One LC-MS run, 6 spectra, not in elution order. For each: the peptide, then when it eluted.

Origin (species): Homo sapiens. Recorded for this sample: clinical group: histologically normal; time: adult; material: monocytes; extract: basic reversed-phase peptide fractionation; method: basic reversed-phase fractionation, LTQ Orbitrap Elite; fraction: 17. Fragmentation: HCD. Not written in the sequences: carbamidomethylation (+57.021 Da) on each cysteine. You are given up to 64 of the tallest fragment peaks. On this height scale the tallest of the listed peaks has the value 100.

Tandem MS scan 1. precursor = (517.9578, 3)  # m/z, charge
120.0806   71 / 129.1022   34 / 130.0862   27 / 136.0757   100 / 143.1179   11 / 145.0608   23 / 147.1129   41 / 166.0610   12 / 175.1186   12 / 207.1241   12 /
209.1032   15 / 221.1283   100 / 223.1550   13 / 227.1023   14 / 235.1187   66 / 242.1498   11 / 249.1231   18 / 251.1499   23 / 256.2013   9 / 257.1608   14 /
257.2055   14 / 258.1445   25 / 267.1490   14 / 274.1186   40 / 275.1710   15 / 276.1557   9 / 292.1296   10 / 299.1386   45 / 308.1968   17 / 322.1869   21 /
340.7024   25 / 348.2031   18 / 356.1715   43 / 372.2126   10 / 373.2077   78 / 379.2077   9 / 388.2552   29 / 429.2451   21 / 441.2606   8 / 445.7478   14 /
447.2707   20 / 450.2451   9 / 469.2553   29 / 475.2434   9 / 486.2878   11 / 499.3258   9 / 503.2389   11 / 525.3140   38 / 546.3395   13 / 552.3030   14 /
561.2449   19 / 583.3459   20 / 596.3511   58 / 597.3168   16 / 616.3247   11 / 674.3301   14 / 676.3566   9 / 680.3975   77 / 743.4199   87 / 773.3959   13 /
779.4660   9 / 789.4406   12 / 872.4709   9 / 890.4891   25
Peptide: YYPHIVVPPLPEK
Estimated probability: 99%
Also possible: n/a
Assignments: 136.0757: immonium Y, 373.2077: y3, 680.3975: y6, 299.1386: a2, 147.1129: y1, 129.1022: y1-H2O, 130.0862: y1-NH3, 340.7024: y6 2+, 258.1445: y2-H2O, 583.3459: y5, 447.2707: int. PHIV, 561.2449: b4, 348.2031: int. PHI, 308.1968: int. PPL, 674.3301: b5, 773.3959: b6, 546.3395: int. PHIVV, 486.2878: y4, 779.4660: y7, 872.4709: b7, 276.1557: y2
Recorded at 49.9 min

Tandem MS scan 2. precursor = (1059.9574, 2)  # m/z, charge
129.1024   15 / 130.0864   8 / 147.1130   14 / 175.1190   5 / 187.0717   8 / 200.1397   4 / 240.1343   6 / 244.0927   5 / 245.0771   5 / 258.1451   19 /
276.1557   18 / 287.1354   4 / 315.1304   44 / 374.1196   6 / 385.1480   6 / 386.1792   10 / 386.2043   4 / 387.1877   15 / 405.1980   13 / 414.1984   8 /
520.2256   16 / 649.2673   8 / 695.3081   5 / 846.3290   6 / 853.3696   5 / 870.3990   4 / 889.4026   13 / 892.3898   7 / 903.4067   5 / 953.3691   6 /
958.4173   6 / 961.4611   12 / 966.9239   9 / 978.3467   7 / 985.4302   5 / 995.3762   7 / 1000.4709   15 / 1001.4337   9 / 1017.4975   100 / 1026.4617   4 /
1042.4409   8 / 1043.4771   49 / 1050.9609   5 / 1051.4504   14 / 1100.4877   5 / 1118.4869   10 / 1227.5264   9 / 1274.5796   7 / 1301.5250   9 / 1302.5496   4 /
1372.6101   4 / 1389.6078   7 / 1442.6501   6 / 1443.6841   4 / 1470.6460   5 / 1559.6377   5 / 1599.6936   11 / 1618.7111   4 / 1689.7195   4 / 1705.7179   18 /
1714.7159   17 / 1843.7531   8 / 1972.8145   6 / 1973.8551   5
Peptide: ADQVSNDDRPEGSVEDEEK
Estimated probability: 99%
Also possible: n/a
Assignments: 315.1304: b3, 258.1451: y2-H2O, 1705.7179: y15, 276.1557: y2, 1714.7159: b16, 520.2256: y4, 387.1877: y3-H2O, 129.1024: y1-H2O, 1051.4504: precursor-NH3 2+, 147.1130: y1, 405.1980: y3, 1599.6936: b15, 1118.4869: y10, 1001.4337: b9, 966.9239: y17 2+, 1227.5264: b11, 649.2673: y5, 187.0717: b2, 414.1984: b4, 130.0864: y1-NH3, 1843.7531: b17, 1274.5796: y11, 892.3898: y8, 1389.6078: y12, 1442.6501: a14, 1972.8145: b18, 958.4173: y17-NH3 2+, 374.1196: int. EDE, 695.3081: y12 2+, 244.0927: int. DQ, 1470.6460: b14, 245.0771: int. ED, 1050.9609: precursor-H2O 2+, 853.3696: y15 2+, 287.1354: a3, 386.2043: a4
Recorded at 14.6 min

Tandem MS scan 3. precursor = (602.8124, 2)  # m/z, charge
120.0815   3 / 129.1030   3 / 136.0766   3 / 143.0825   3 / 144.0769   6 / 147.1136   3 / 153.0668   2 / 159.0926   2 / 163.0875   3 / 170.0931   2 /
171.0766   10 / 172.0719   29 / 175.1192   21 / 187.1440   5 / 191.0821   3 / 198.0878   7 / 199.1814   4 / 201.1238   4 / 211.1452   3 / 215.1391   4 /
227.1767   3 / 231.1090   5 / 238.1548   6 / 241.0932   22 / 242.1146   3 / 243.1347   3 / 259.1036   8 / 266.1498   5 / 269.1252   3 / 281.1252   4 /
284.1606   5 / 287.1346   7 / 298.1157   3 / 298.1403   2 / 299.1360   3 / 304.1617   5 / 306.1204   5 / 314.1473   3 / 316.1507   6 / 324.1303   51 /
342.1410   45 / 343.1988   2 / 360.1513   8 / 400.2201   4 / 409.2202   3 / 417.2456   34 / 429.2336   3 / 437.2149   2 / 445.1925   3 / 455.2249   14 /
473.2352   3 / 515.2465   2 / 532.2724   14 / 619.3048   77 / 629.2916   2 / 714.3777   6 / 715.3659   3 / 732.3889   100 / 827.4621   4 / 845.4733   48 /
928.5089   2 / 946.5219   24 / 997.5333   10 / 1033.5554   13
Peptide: (carb)-GASTLLSDIER
Estimated probability: 99%
Also possible: n/a
Assignments: 732.3889: y6, 619.3048: y5, 845.4733: y7, 342.1410: b4-H2O, 417.2456: y3, 172.0719: b2, 946.5219: y8, 241.0932: b3-H2O, 175.1192: y1, 532.2724: y4, 455.2249: b5-H2O, 1033.5554: y9, 360.1513: b4, 259.1036: b3, 287.1346: y2-NH3, 714.3777: y6-H2O, 144.0769: a2, 316.1507: int. LSD, 304.1617: y2, 187.1440: int. TL-CO, 231.1090: a3, 215.1391: int. TL, 201.1238: int. LS, 199.1814: int. LL-CO, 827.4621: y7-H2O, 400.2201: y3-NH3, 473.2352: b5, 227.1767: int. LL, 243.1347: int. IE, 429.2336: int. LLSD, 715.3659: y6-NH3, 445.1925: int. SDIE, 928.5089: y8-H2O, 515.2465: y4-NH3, 298.1403: int. LSD-H2O
Recorded at 63.3 min

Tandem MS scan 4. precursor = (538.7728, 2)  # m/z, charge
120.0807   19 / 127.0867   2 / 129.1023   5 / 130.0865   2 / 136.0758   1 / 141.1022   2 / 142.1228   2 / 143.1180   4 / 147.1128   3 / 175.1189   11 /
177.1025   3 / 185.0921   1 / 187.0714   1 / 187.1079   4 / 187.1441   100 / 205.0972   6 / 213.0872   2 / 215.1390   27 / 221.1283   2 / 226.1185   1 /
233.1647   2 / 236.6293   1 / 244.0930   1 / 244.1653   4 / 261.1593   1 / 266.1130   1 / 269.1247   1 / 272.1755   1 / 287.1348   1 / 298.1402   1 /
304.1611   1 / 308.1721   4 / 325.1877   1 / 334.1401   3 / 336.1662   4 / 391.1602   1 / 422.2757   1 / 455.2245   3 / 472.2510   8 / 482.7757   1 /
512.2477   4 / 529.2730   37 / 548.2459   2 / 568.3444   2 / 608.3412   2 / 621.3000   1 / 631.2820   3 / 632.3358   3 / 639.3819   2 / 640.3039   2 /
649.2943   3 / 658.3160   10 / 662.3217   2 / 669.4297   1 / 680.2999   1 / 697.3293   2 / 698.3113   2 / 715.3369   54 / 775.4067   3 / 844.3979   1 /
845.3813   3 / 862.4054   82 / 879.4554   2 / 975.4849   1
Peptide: TLFGEGPAER
Estimated probability: 99%
Also possible: n/a
Assignments: 187.1441: a2, 862.4054: y8, 715.3369: y7, 529.2730: y5, 215.1390: b2, 120.0807: immonium F, 175.1189: y1, 658.3160: y6, 472.2510: y4, 205.0972: int. FG, 512.2477: y5-NH3, 177.1025: int. FG-CO, 455.2245: y4-NH3, 845.3813: y8-NH3, 334.1401: int. FGE, 698.3113: y7-NH3, 233.1647: int. LF-CO, 697.3293: y7-H2O, 640.3039: y6-H2O, 304.1611: y2, 244.0930: int. GEG, 844.3979: y8-H2O, 226.1185: int. GPA, 298.1402: int. PAE, 287.1348: y2-NH3, 187.0714: int. GE, 975.4849: y9, 391.1602: int. FGEG, 261.1593: int. LF
Recorded at 29.2 min

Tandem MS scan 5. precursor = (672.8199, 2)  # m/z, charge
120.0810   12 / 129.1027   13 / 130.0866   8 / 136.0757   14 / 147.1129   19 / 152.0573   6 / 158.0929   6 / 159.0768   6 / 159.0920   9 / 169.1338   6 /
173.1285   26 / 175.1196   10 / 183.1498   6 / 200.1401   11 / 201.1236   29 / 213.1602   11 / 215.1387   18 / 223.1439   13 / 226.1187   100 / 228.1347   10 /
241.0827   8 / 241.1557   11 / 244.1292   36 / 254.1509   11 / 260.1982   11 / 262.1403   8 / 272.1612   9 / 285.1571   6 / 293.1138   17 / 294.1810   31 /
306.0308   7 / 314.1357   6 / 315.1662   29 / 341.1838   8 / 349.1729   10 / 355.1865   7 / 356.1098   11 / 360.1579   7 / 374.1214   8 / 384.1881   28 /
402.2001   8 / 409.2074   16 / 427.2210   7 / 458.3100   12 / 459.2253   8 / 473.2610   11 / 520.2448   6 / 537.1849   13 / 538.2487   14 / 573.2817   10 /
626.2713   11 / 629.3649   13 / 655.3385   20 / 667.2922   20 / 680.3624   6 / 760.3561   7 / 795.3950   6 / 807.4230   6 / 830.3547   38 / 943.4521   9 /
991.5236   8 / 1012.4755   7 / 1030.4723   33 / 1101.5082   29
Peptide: (carb)-SLASLYEEDFK
Estimated probability: 99%
Also possible: n/a
Assignments: 226.1187: b2-H2O, 830.3547: y6, 244.1292: b2, 1030.4723: y8, 294.1810: y2, 315.1662: b3, 201.1236: int. SL, 1101.5082: y9, 384.1881: b4-H2O, 173.1285: int. SL-CO, 667.2922: y5, 147.1129: y1, 293.1138: int. YE, 409.2074: y3, 136.0757: immonium Y, 538.2487: y4, 537.1849: int. YEED, 129.1027: y1-H2O, 120.0810: immonium F, 254.1509: int. LAS-H2O, 356.1098: int. EED-H2O, 272.1612: int. LAS, 374.1214: int. EED, 402.2001: b4, 130.0866: y1-NH3, 520.2448: y4-H2O, 159.0768: int. AS
Recorded at 66.5 min

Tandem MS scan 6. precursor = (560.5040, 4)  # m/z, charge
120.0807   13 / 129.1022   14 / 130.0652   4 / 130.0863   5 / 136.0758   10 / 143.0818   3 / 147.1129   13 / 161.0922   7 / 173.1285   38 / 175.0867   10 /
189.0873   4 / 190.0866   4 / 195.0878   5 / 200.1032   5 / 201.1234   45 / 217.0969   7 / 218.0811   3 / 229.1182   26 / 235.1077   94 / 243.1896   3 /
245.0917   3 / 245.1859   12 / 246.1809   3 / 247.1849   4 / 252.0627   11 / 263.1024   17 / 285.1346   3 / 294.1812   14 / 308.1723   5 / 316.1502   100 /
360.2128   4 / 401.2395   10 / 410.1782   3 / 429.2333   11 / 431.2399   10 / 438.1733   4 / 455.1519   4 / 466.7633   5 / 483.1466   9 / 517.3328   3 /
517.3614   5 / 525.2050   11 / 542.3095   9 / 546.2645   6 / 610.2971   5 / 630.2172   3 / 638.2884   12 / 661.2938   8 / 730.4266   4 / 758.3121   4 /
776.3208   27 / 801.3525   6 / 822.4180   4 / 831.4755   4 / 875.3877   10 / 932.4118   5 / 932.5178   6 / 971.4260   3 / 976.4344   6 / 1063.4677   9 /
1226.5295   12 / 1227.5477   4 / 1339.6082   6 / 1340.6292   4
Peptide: DFLSNEGHIYSTVDDDHFK
Estimated probability: 99%
Also possible: n/a
Assignments: 316.1502: int. TVD, 235.1077: a2, 776.3208: y6, 263.1024: b2, 129.1022: y1-H2O, 294.1812: y2, 147.1129: y1, 120.0807: immonium F, 1226.5295: y10, 136.0758: immonium Y, 431.2399: y3, 875.3877: y7, 1063.4677: y9, 483.1466: int. DDDH, 661.2938: y5, 546.2645: y4, 976.4344: y8, 1339.6082: y11, 932.4118: y16 2+, 130.0863: y1-NH3, 308.1723: int. GHI, 438.1733: int. NEGH, 758.3121: y6-H2O, 245.0917: b2-H2O
Recorded at 49.5 min